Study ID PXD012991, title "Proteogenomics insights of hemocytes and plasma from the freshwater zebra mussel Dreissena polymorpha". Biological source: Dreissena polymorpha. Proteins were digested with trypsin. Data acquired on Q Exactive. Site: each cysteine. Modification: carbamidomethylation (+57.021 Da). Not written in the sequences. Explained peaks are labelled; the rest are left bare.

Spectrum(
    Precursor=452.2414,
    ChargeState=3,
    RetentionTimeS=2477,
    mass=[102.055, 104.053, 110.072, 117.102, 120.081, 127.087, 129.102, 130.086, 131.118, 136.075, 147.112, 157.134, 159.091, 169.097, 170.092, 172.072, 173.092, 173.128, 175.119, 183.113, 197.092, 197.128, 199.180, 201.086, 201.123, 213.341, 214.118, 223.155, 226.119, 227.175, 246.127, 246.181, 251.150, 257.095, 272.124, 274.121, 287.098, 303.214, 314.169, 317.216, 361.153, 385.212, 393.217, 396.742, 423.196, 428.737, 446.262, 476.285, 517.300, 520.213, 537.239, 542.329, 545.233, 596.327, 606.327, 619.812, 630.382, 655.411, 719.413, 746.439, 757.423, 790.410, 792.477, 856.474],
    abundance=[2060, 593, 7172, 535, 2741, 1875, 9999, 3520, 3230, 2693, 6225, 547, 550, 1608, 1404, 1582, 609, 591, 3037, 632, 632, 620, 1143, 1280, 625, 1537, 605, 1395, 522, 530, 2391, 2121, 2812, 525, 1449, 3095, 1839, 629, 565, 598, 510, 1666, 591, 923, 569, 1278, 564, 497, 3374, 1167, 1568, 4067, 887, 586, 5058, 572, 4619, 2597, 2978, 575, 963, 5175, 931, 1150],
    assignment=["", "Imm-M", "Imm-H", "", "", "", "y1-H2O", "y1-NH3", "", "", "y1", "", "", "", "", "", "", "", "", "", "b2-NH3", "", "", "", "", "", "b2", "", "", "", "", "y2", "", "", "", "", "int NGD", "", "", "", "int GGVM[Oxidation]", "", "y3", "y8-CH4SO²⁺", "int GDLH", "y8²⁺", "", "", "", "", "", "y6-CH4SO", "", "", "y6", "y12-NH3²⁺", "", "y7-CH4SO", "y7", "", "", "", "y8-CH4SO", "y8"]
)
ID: VNGDLHIGGVM[Oxidation]VK, 0.99
Modified residues: oxidation on M11
Formula: C58H99N17O18S
Theoretical neutral mass: 1353.7075 Da
Precursor error: -3.8 ppm
Explained intensity: 45%
Species: Dreissena polymorpha
Observed mass: 1353.702 Da